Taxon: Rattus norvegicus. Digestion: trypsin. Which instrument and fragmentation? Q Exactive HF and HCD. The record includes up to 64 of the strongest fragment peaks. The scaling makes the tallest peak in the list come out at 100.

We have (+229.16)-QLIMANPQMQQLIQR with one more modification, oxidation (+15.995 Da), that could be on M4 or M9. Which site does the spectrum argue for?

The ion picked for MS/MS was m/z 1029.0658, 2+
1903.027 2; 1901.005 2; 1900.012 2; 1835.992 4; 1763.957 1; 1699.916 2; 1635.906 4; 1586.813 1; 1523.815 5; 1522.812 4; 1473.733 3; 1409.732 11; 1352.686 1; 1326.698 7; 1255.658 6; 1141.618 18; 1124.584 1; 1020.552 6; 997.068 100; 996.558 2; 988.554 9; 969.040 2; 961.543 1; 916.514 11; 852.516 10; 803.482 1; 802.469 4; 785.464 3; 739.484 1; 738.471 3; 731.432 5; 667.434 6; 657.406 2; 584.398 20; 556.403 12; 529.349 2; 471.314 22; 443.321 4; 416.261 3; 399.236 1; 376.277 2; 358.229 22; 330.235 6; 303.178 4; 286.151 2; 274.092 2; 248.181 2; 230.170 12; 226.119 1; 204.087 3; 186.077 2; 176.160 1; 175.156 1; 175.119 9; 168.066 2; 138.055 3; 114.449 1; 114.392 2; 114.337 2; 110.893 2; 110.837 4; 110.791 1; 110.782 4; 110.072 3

Looking at b6 at 916.514, b8 at 1141.618 and y11 at 1326.698, the match is with M4, not with M9. Position of the modification: M4. Written out: (+229.16)-QLIM(+15.99)ANPQMQQLIQR.

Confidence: near certain
Peak annotations: 175.119 y1, 226.119 internal-PQ, 230.170 intact tag, 286.151 y2-NH3, 303.178 y2, 330.235 a1, 358.229 b1, 399.236 y3-NH3, 416.261 y3, 443.321 a2, 471.314 b2, 529.349 y4, 556.403 a3, 584.398 b3, 657.406 y5, 667.434 b4-CH4SO, 731.432 b4, 738.471 b5-CH4SO, 785.464 y6, 802.469 b5, 852.516 b6-CH4SO, 916.514 b6, 997.068 parent-CH4SO²⁺, 1020.552 parent-NH3²⁺, 1141.618 b8, 1255.658 y10, 1326.698 y11, 1409.732 y12-CH4SO, 1473.733 y12, 1522.812 y13-CH4SO, 1523.815 y13-CH4SO+i, 1586.813 y13, 1635.906 y14-CH4SO